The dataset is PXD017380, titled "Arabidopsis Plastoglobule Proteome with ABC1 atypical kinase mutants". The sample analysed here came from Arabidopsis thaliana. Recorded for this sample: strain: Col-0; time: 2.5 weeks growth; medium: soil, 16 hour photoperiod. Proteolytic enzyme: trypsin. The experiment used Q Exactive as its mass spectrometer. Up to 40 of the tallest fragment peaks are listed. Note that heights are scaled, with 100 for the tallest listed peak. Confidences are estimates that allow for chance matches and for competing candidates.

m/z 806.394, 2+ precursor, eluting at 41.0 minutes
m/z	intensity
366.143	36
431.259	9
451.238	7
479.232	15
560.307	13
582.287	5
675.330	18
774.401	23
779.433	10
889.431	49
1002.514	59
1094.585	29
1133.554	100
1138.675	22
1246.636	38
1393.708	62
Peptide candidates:
#1 AM(ox)FLMIDVDENVAK - secure, 99%
Theoretical neutral mass: 1610.7684 Da; Bonds covered: 9 of 13; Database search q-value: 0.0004; Precursor neutral mass: 1610.773 Da; Order not fixed by the main ion series: A1-M2, N11-K14
Peaks accounted for: y4 (431.26); a4 (451.24); b4 (479.23); y5 (560.31); y6 (675.33); y7 (774.40); y8 (889.43); y9 (1002.51); y10 (1133.55); y11 (1246.64); y12 (1393.71)